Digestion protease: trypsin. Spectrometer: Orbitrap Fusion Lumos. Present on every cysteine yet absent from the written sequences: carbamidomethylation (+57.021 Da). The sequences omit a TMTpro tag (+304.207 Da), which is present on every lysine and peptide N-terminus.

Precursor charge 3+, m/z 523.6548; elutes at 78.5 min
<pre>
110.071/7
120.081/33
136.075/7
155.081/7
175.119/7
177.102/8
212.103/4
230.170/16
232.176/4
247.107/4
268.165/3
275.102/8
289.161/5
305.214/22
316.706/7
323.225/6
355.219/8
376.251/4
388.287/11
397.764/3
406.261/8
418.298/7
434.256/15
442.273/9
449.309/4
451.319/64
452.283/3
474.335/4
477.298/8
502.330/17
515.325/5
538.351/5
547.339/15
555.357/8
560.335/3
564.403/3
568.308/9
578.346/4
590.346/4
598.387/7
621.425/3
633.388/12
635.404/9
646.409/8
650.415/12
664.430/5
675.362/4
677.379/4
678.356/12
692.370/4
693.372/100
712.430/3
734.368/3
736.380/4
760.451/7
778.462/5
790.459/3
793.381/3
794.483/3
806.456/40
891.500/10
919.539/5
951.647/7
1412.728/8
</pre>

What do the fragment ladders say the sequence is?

The precursor has m/z 523.6548 and charge 3+, which gives a neutral mass of 1567.943 Da.

Beginning at a proton (1.007), read the b ions from the N-terminus:
b1 406.261: +405.254 = T with the terminal +304.21
b2 477.298: +71.037 = A
b3 578.346: +101.048 = T
b4 693.372: +115.026 = D
b5 806.456: +113.084 = L/I
b6 919.539: +113.083 = L/I
Step from the last b ion to MH+ less water: 631.40 = residues left unassigned

That gives TATDLL<631.40>; these steps do not settle the rest. Leu and Ile weigh the same, so both are written L.

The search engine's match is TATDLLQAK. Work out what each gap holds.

- QAK(+304.21): calculated 631.398, observed 631.40
Peptide mass: 1567.943 Da (calculated).

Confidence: very strong
Peak annotations:
- y1, 451.319
- y3, 650.415
- b1, 406.261
- b2, 477.298
- b3, 578.346
- b4, 693.372
- b5, 806.456
- b6, 919.539
- y3-NH3, 633.388
- b3-H2O, 560.335
- b4-H2O, 675.362
- a5, 778.462
- intact tag, 305.214